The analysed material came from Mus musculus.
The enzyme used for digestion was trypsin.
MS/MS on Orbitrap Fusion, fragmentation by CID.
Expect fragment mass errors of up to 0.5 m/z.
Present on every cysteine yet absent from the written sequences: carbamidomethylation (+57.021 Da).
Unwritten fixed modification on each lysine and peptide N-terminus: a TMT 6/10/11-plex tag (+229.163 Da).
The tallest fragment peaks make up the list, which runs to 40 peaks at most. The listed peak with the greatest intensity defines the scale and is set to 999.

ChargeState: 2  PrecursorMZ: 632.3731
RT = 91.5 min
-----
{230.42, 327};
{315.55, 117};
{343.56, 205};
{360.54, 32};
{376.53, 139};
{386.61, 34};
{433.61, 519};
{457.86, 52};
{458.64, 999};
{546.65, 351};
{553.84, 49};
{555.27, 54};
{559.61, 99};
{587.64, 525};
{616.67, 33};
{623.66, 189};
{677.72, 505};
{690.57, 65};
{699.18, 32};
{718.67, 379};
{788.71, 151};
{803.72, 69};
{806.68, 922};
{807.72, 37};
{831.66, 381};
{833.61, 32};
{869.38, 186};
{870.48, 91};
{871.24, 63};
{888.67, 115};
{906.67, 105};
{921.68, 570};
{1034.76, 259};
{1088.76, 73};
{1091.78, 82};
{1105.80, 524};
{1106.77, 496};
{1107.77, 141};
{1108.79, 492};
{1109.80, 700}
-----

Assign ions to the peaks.
y1 +K = 376.53, y2 +G = 433.61, y3 +L = 546.65, y4 +M = 677.72, y5 +E = 806.68, y6 +D = 921.68, b1 +L = 343.56, b2 +D = 458.64, b3 +E = 587.64, b4 +M = 718.67, b5 +L = 831.66, b6 +G = 888.67, y5-H2O = 788.71, a1 = 315.55, a3 = 559.61, a4 = 690.57, a5 = 803.72, parent-H2O^2 = 623.66, y5 13C = 807.72

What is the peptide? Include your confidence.
LDEMLGK
Confidence: almost certain, 99%